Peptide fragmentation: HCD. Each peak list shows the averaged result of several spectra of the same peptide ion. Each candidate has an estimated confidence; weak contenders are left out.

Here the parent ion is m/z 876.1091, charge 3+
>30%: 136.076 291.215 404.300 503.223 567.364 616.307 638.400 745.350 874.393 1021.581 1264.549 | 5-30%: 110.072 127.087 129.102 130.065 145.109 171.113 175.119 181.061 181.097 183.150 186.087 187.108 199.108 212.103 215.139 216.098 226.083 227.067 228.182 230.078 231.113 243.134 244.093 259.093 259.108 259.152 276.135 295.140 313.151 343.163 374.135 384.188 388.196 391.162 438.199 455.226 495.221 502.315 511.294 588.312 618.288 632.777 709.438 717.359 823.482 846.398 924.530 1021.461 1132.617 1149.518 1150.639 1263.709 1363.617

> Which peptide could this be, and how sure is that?
(itraq4)-NEDIEEFQDVIEPTNAAYIK(itraq4)
Certainty: very high
Runners-up: none found

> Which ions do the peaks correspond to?
136.076 [immonium Y], 145.109 [cleaved tag], 171.113 [int. PT-CO], 181.097 [int. PT-H2O], 186.087 [int. NA], 199.108 [int. PT], 215.139 [int. IE-CO], 216.098 [int. TN], 243.134 [int. IE], 244.093 [int. QD], 259.093 [int. EE], 259.152 [b1], 276.135 [int. FQ], 291.215 [y1], 295.140 [int. PTN-H2O], 313.151 [int. PTN], 343.163 [int. QDV], 384.188 [int. PTNA], 388.196 [b2], 391.162 [int. FQD], 404.300 [y2], 455.226 [int. PTNAA], 503.223 [b3], 511.294 [y8²⁺], 567.364 [y3], 588.312 [a4], 616.307 [b4], 618.288 [int. PTNAAY], 638.400 [y4], 709.438 [y5], 717.359 [a5], 745.350 [b5], 823.482 [y6], 846.398 [a6], 874.393 [b6], 924.530 [y7], 1021.461 [b7], 1021.581 [y8], 1132.617 [y9-H2O], 1149.518 [b8], 1263.709 [y10], 1264.549 [b9], 1363.617 [b10]

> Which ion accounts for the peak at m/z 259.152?
m/z 259.152 corresponds to b1, i.e. the first residue (N), charge 1+.

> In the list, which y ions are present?
y1, y2, y3, y4, y5, y6, y7, y8 and y10.

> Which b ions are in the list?
b1, b2, b3, b4, b5, b6, b7, b8, b9 and b10.